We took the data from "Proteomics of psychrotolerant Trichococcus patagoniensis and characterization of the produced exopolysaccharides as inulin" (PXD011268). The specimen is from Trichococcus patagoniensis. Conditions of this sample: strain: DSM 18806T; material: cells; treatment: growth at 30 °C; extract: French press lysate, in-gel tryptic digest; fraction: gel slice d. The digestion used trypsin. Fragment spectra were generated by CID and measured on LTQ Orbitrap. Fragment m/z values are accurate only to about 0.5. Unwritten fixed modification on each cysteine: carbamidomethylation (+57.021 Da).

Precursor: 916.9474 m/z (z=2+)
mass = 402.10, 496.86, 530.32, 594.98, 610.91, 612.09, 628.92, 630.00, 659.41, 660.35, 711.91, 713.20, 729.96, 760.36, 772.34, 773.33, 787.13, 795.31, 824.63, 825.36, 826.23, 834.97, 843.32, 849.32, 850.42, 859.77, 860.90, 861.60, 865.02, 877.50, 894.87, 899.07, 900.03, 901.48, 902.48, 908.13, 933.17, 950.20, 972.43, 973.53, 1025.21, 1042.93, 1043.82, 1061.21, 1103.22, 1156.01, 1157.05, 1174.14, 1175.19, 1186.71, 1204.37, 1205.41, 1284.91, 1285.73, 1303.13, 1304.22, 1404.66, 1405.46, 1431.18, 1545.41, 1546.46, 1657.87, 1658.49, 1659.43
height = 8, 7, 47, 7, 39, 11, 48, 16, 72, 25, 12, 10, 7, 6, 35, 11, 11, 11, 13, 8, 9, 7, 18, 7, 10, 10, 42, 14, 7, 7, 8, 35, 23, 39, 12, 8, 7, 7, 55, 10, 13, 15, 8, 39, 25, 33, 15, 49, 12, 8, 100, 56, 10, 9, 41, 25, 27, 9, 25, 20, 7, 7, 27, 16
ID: DQGQTVTMAEIEQNIR
ID confidence: high, 99%
Mods: none
Intensity explained: 69%
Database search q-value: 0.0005
Fragment assignments:
1204.37 y10+
659.41 y5+
1205.41 y10+ isotope
972.43 y8+
1174.14 b11+
628.92 b6+
530.32 y4+
860.90 b8+
901.48 y7+
610.91 b6-H2O+
1061.21 b10+
772.34 y6+
1658.49 b15+
1404.66 y12+
660.35 y5+ isotope
1103.22 y9+
1431.18 b13+
1545.41 b14+
1659.43 b15+ isotope
630.00 b6+ isotope
711.91 b7-H2O+
1175.19 b11+ isotope
902.48 y7+ isotope
773.33 y6+ isotope
795.31 y14++
713.20 b7-NH3+
973.53 y8+ isotope
850.42 y15-H2O++
1405.46 y12+ isotope
402.10 y3+
729.96 b7+
1546.46 b14+ isotope